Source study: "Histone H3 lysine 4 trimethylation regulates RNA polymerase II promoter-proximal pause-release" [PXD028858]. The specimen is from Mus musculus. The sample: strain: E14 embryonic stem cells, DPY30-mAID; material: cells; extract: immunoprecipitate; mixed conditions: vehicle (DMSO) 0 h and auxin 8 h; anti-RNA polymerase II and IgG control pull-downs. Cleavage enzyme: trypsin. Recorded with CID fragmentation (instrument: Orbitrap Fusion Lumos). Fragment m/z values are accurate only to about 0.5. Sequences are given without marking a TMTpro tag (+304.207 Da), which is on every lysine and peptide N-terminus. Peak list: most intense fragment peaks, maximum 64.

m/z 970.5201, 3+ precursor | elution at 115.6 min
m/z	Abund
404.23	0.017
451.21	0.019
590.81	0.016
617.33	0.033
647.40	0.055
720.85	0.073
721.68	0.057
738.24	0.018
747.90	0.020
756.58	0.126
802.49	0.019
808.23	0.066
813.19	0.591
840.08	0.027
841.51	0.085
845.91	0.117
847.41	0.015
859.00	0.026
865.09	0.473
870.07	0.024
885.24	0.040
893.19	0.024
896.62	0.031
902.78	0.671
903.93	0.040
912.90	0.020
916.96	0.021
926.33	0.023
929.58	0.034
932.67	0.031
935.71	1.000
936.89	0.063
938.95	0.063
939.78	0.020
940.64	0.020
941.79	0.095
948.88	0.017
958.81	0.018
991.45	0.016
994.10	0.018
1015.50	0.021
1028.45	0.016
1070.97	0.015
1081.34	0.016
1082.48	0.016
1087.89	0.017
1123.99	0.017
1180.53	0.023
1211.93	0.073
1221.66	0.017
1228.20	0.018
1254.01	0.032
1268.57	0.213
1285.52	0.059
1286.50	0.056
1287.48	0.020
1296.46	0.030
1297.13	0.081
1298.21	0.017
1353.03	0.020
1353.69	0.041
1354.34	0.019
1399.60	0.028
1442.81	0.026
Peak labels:
- 813.19: b9++
- 1268.57: b17++
- 756.58: b8++
- 941.79: b12++
- 841.51: b10++
- 1297.13: b18++
- 720.85: b7++
- 1211.93: b16++
- 1285.52: y12
- 1286.50: y12 M+1
- 647.40: b6++
- 885.24: b11++
- 932.67: b12-H2O++
- 1180.53: b5
Best candidate: VDKNDIFAIGSLM(ox)DDYLGLVS, confident
Formula: C118[13C]14H211N25[15N]4O41S; Monoisotopic mass: 2908.5389 Da; Matched intensity: 32%; Backbone bonds with an ion: 11 of 20; Protein match: DNA-directed RNA polymerase II subunit RPB7 (Polr2g, P62488); Measured neutral mass: 2908.538 Da; Order not fixed by the main ion series: V1-D5, M13-Y16, L19-S21